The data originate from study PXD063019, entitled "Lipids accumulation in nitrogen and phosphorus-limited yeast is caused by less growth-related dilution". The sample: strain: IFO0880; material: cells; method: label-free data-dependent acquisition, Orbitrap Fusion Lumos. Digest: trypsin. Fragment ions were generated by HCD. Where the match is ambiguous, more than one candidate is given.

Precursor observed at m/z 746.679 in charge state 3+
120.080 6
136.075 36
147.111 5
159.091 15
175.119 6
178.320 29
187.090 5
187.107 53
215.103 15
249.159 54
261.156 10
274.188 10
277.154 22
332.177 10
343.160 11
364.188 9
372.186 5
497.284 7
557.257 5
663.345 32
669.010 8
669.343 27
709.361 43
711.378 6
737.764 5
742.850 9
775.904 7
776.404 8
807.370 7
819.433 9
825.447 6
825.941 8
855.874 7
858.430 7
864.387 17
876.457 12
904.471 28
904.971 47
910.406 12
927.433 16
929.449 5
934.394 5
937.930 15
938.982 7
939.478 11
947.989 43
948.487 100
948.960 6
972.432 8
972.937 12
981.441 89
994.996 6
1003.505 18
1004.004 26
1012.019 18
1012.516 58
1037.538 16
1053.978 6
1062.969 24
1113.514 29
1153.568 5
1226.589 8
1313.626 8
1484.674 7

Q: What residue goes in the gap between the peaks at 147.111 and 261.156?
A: The step is 114.045; asparagine (N) has residue mass 114.043 and matches it.

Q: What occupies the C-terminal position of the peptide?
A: K = lysine.

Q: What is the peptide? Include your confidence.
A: IYSFNEGNSLWW(diox)PDHVNK, 90%

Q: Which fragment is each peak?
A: y16²⁺ = 981.441 | a2 = 249.159 | y6 = 709.361 | imm Y = 136.075 | y8 = 1113.514 | y17²⁺ = 1062.969 | b2 = 277.154 | y14²⁺ = 864.387 | y7 = 927.433 | y15²⁺ = 937.930 | imm W = 159.091 | y7-NH3 = 910.406 | y16-NH3²⁺ = 972.937 | y2 = 261.156 | y12²⁺ = 742.850 | b3 = 364.188 | y16-H2O²⁺ = 972.432 | y10 = 1313.626 | y9 = 1226.589 | y4 = 497.284 | y13²⁺ = 807.370 | y14-NH3²⁺ = 855.874 | y12 = 1484.674 | imm F = 120.080 | y17-H2O²⁺ = 1053.978 | y1 = 147.111 | int(GNSL) = 372.186 | y8²⁺ = 557.257

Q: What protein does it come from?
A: fructose-bisphosphatase (Rt10032_c08g3719, A0A511KH65, Rhodotorula toruloides), residues 214 to 231; number of other genes with the same peptide: 1.

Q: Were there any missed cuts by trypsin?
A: No missed cleavages.

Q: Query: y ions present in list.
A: y1, y2, y4, y6, y7, y8, y9, y10, y12, y13, y14, y15, y16 and y17.

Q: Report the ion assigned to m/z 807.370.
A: The ion y13²⁺ accounts for m/z 807.370: the last 13 residues (EGNSLWWPDHVNK), charge 2+.